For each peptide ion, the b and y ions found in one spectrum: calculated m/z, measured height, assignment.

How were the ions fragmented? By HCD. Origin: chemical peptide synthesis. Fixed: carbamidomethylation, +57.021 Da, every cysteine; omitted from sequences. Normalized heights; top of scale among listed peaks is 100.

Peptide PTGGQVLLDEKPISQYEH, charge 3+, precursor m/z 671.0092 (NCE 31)
156.077 = 100 <y1>
199.108 = 29 <b2>
256.129 = 5 <b3>
285.119 = 18 <y2>
313.151 = 7 <b4>
437.209 = 28 <y7 2+>
441.209 = 27 <b5>
448.183 = 17 <y3>
501.256 = 9 <y8 2+>
540.278 = 40 <b6>
565.777 = 9 <y9 2+>
576.241 = 5 <y4>
618.335 = 2 <b12 2+>
623.291 = 4 <y10 2+>
653.362 = 25 <b7>
663.273 = 34 <y5>
679.833 = 8 <y11 2+>
736.375 = 12 <y12 2+>
766.446 = 10 <b8>
776.357 = 8 <y6>
782.422 = 1 <b15 2+>
785.909 = 7 <y13 2+>
849.938 = 2 <y14 2+>
873.410 = 90 <y7>
878.449 = 3 <y15 2+>
881.473 = 16 <b9>
906.960 = 21 <y16 2+>
928.475 = 2 <b17 2+>
957.484 = 20 <y17 2+>
1001.505 = 8 <y8>
1010.515 = 6 <b10>
1130.548 = 6 <y9>
1138.610 = 3 <b11>
1245.575 = 13 <y10>
1358.659 = 10 <y11>
1471.743 = 6 <y12>
1570.811 = 1 <y13>

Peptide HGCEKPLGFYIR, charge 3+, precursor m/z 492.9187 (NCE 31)
175.119 = 12 <y1>
195.088 = 20 <b2>
288.203 = 3 <y2>
306.632 = 2 <b5 2+>
355.118 = 11 <b3>
355.158 = 20 <b6 2+>
411.700 = 13 <b7 2+>
433.250 = 24 <y7 2+>
440.211 = 2 <b8 2+>
451.266 = 12 <y3>
484.161 = 32 <b4>
497.298 = 3 <y8 2+>
513.745 = 3 <b9 2+>
598.335 = 14 <y4>
612.256 = 27 <b5>
641.834 = 3 <y10 2+>
655.356 = 100 <y5>
670.345 = 18 <y11 2+>
768.440 = 37 <y6>
865.493 = 56 <y7>
993.588 = 2 <y8>

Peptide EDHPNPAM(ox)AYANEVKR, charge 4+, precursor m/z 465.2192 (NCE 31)
175.119 = 18 <y1>
201.645 = 2 <y3 2+>
297.119 = 6 <b5 2+>
303.214 = 7 <y2>
323.188 = 5 <y5 2+>
345.646 = 12 <b6 2+>
358.706 = 11 <y6 2+>
381.164 = 8 <b7 2+>
382.136 = 20 <b3>
402.282 = 11 <y3>
422.548 = 3 <y11 3+>
440.238 = 21 <y7 2+>
475.756 = 21 <y8 2+>
531.325 = 9 <y4>
549.274 = 32 <y9 2+>
593.231 = 100 <b5>
633.319 = 2 <y11 2+>
645.368 = 31 <y5>
690.284 = 2 <b6>
716.405 = 51 <y6>
761.321 = 9 <b7>
879.468 = 29 <y7>
950.505 = 11 <y8>

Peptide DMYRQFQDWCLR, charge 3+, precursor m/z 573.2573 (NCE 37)
175.119 = 42 <y1>
247.075 = 14 <b2>
288.203 = 18 <y2>
317.660 = 1 <y4 2+>
347.652 = 1 <b5 2+>
410.138 = 1 <b3>
421.187 = 1 <b6 2+>
448.234 = 63 <y3>
512.737 = 1 <y7 2+>
566.239 = 24 <b4>
634.313 = 100 <y4>
654.817 = 16 <y9 2+>
694.298 = 25 <b5>
736.349 = 72 <y10 2+>
749.340 = 70 <y5>
801.869 = 3 <y11 2+>
841.366 = 14 <b6>
877.398 = 19 <y6>
969.425 = 5 <b7>
1024.467 = 10 <y7>
1084.452 = 11 <b8>
1152.526 = 6 <y8>

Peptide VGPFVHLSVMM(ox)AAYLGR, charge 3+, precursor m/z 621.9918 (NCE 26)
157.097 = 17 <b2>
175.119 = 8 <y1>
232.140 = 19 <y2>
345.224 = 27 <y3>
399.202 = 21 <y7 2+>
464.723 = 25 <y8 2+>
468.769 = 15 <b9 2+>
508.288 = 77 <y4>
514.257 = 5 <y9 2+>
534.289 = 5 <b10 2+>
579.325 = 76 <y5>
607.807 = 22 <b11 2+>
637.346 = 8 <b6>
643.325 = 7 <b12 2+>
650.362 = 100 <y6>
678.844 = 5 <b13 2+>
682.844 = 18 <y12 2+>
732.379 = 6 <y13 2+>
750.430 = 7 <b7>
797.397 = 52 <y7>
805.913 = 7 <y14 2+>
837.462 = 15 <b8>
854.439 = 37 <y15 2+>
882.950 = 58 <y16 2+>
928.438 = 18 <y8>
936.530 = 36 <b9>
1067.571 = 26 <b10>

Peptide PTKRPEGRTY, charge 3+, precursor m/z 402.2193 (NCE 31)
182.081 = 1 <y1>
199.108 = 2 <b2>
439.728 = 3 <y7 2+>
496.251 = 4 <y4>
503.775 = 29 <y8 2+>
554.299 = 100 <y9 2+>
722.347 = 7 <y6>